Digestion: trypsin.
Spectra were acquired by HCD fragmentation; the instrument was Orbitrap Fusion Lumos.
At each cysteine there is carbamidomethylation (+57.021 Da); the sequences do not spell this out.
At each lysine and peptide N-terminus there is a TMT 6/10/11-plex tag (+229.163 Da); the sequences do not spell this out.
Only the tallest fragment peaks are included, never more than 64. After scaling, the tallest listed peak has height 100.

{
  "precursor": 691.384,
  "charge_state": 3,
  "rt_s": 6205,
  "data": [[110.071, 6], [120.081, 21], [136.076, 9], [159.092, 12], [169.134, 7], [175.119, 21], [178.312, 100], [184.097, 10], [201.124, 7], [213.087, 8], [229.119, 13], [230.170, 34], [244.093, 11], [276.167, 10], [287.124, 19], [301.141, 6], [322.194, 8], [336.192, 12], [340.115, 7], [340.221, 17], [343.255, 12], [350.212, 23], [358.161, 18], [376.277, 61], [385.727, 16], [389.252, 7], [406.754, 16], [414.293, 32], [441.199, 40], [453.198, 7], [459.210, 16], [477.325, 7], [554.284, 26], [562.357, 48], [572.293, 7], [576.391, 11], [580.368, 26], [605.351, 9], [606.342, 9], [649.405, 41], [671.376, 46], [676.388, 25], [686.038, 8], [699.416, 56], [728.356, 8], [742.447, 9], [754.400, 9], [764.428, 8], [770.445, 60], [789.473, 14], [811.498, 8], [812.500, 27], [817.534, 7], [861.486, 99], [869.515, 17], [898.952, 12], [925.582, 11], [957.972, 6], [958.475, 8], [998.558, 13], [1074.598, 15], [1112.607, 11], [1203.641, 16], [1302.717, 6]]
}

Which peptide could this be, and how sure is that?
IAPCVVENVPDFLTLR [0.99]

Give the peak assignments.
* 120.081 = immonium F
* 175.119 = y1
* 230.170 = whole tag
* 343.255 = b1
* 389.252 = y3
* 414.293 = b2
* 649.405 = y5
* 671.376 = b4
* 742.447 = a5
* 764.428 = y6
* 770.445 = b5
* 861.486 = y7
* 869.515 = b6
* 998.558 = b7
* 1074.598 = y9
* 1112.607 = b8
* 1203.641 = y10
* 1302.717 = y11